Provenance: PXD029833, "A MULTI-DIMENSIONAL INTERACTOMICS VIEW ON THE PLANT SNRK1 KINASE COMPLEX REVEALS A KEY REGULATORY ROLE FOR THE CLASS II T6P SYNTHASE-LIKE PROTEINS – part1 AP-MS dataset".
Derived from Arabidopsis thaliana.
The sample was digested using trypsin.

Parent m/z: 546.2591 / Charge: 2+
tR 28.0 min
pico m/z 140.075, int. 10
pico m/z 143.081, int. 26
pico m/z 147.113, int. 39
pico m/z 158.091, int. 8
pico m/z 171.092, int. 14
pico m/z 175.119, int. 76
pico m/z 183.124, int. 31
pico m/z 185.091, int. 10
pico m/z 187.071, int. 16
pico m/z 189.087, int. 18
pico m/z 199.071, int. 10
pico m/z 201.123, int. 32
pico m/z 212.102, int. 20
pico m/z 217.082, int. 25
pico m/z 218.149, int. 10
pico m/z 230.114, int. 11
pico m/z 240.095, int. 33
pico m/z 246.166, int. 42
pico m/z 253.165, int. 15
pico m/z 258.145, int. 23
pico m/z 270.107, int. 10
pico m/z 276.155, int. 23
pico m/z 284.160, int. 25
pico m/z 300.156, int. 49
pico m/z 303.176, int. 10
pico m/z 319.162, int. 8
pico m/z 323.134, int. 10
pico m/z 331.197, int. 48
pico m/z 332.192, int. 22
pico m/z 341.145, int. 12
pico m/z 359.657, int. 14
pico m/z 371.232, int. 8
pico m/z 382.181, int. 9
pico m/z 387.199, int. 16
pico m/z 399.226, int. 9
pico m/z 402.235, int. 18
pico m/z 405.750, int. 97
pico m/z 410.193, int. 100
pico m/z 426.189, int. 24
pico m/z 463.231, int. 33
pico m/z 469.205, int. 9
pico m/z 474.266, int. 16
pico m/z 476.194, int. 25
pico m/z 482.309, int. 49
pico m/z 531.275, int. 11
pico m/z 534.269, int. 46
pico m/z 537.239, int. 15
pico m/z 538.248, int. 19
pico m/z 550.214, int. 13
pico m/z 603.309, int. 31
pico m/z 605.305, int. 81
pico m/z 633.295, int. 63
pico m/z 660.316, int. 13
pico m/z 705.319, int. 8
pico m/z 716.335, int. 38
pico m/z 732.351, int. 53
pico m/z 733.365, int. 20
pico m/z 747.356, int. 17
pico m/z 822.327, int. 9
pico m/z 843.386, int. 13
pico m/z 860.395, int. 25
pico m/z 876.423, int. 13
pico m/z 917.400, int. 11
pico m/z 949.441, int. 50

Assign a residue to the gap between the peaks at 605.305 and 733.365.
The spacing of 128.060 matches glutamine (Q), whose residue mass is 128.059.

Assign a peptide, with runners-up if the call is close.
AASEQAAMNAK, 99%

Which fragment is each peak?
b2	143.08
y1	147.11
y2-NH3	201.12
b3-H2O	212.10
y2	218.15
b3	230.11
y3	332.19
b4-H2O	341.15
y4	463.23
b5-H2O	469.21
y5	534.27
y6	605.31
y7-NH3	716.34
y7	733.37
y9	949.44

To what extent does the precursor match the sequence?
-3.7 ppm, based on a calculated m/z of 546.2611.

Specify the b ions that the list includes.
b2 and b3.

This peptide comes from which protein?
Acyl-CoA-binding domain-containing protein 4 (ACBP4, Q9MA55), residues 635 to 645 (shared; other genes: 2).

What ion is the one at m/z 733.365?
The identity of the m/z 733.365 peak is y7: the last 7 residues (QAAMNAK), charge 1+.